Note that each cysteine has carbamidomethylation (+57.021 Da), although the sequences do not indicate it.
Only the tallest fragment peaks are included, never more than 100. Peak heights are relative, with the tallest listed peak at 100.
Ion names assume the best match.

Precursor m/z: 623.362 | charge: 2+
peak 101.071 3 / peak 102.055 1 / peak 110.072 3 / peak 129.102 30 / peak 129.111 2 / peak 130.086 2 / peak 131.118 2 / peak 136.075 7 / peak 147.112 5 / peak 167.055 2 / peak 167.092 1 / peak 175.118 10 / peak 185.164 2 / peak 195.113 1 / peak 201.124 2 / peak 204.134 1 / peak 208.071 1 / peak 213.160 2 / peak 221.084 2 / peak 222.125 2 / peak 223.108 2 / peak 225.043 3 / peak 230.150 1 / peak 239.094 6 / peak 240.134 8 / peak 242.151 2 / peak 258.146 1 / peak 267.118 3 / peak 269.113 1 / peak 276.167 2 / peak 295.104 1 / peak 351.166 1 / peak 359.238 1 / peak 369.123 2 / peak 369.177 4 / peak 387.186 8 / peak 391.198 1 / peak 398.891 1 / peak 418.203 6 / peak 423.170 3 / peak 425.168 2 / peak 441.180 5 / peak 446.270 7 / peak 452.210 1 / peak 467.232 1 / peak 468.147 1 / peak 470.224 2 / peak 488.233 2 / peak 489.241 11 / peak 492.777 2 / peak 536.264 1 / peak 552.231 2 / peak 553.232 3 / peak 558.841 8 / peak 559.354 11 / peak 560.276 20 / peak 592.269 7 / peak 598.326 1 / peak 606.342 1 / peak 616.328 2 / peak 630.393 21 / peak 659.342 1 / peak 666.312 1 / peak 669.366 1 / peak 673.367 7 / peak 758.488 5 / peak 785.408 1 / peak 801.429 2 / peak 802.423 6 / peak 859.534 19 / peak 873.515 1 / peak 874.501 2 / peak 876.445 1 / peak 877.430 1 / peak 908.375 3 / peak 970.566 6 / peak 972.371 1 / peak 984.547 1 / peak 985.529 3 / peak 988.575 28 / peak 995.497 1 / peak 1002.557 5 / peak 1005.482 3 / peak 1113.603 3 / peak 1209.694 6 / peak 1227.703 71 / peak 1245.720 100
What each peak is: 175.118: y1; 359.238: y3; 446.270: y4; 559.354: y5; 630.393: y6; 758.488: y7; 859.534: y8; 988.575: y9; 558.841: y10 2+; 258.146: b2; 387.186: b3; 488.233: b4; 616.328: b5; 970.566: y9-H2O; 240.134: b2-H2O; 369.177: b3-H2O; 470.224: b4-H2O; 102.055: a1; 230.150: a2
Best candidate: EKETKALSLAR
Match probability: 99%
Explained intensity: 27% | Bond coverage: 9 of 10 | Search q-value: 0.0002 | Precursor neutral mass: 1244.709 Da | Order not shown by the fragments: L9-A10

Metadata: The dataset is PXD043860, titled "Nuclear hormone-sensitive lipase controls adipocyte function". Material from Homo sapiens was analysed. Digestion: trypsin. Instrument of acquisition: Q Exactive. Fragments with a clear isotope pattern were recalculated as singly charged ions.